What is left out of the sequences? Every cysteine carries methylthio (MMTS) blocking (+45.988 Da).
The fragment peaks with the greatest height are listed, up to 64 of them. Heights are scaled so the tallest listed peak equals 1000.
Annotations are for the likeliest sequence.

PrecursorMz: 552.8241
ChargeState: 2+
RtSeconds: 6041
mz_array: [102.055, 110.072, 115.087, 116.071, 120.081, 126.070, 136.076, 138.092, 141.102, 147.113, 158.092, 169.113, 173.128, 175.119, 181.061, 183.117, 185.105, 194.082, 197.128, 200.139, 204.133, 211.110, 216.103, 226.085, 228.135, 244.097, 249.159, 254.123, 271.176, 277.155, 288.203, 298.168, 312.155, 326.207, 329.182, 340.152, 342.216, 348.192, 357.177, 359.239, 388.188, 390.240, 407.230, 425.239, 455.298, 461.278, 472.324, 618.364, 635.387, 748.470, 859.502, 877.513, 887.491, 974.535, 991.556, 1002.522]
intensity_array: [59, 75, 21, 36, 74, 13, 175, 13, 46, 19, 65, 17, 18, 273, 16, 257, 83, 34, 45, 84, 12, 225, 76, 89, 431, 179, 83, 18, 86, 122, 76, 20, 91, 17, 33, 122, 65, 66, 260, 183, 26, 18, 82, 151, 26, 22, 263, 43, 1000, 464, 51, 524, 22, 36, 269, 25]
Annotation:
y1 +R: 175.119
y2 +L: 288.203
y3 +A: 359.239
y4 +L: 472.324
y5 +Y: 635.387
y6 +I: 748.470
y7 +E: 877.513
y8 +N: 991.556
b2 +LN: 228.135
b3 +E: 357.177
y1-17: 158.092
y2-17: 271.176
y3-17: 342.216
y4-17: 455.298
y5-17: 618.364
y7-18: 859.502
y8-17: 974.535
b2-17: 211.110
b3-17: 340.152
a2: 200.139
a3: 329.182
int. IY-28: 249.159
int. IY: 277.155
int. YLA: 348.192
int. IYL: 390.240
int. IYLA: 461.278
immonium E: 102.055
immonium Y: 136.076
Proposed sequence: LNEIYLALR
Confidence: 99%
Molecular formula: C51H85N13O14
Monoisotopic mass: 1103.6339 Da
Bonds covered: 8 of 8
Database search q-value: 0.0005
Residues the ladder does not order: none

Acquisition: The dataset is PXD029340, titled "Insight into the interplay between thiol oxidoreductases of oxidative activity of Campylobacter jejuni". The specimen is from Campylobacter jejuni subsp. jejuni 81116. Conditions of this sample: strain: 81116; genome: CP000814; material: cells; extract: periplasmic proteins (osmotic shock, TCA precipitation); medium: BHI with 5% fetal bovine serum; time: 16-18 h; setting: microaerobic, 37 °C. Proteolytic enzyme: trypsin. Spectrometer: Q Exactive.